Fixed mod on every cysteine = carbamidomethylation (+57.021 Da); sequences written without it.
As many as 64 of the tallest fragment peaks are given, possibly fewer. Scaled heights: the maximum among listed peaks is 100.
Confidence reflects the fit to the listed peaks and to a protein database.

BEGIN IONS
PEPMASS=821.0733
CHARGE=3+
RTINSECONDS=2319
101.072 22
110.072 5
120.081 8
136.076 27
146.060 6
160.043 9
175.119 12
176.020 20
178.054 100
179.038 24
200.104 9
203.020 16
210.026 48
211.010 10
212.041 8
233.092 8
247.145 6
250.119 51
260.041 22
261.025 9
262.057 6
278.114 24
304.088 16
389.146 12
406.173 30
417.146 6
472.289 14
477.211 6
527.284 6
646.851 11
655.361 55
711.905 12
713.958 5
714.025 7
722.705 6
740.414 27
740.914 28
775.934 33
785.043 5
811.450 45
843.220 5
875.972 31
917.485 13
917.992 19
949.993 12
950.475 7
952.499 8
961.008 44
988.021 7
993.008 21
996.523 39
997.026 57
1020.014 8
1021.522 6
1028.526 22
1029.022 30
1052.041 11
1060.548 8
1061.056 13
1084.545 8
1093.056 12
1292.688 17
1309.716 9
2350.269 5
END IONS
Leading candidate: NYQASM(+15.99)EAAGIPVSFGGHRPLSR
How sure: 0.99
Elemental formula: C106H165N33O33S
Calculated mass: 2460.1968 Da
Precursor mass error: +0.5 ppm
Backbone bonds with an ion: 11 of 22
Observed mass: 2460.198 Da
Stretches of unproven order: N1-Y2, S5-M6, P12-R19, P20-S22
Ions assigned:
mz,ion
997.026,y20-CH4SO++ isotope
655.361,y12++
250.119,a2+
811.450,y16++
961.008,y19-CH4SO++
996.523,y20-CH4SO++
775.934,y15++
875.972,y17++
1029.022,y20++ isotope
406.173,b3+
740.914,y14++ isotope
136.076,immonium Y
740.414,y14++
278.114,b2+
101.072,immonium Q
1028.526,y20++
993.008,y19++
1292.688,y12-NH3+
472.289,y4+
389.146,b3-NH3+
175.119,y1+
711.905,y13++
646.851,y12-NH3++
200.104,int(QA)
1309.716,y12+
120.081,immonium F
1020.014,y20-NH3++
477.211,b4+
110.072,immonium H

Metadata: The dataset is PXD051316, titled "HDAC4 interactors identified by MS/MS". Species sampled: Homo sapiens. Experimental condition: strain: SK-LMS-1; material: cell lysate; genotype: HDAC4-GFP expression; treatment: HDAC4-GFP pull-down (GFP-Trap beads); extract: immunoprecipitate, in-gel trypsin digest; method: nano LC-MS/MS, Top20 data-dependent acquisition. Proteins were digested with trypsin. Fragmentation method: HCD.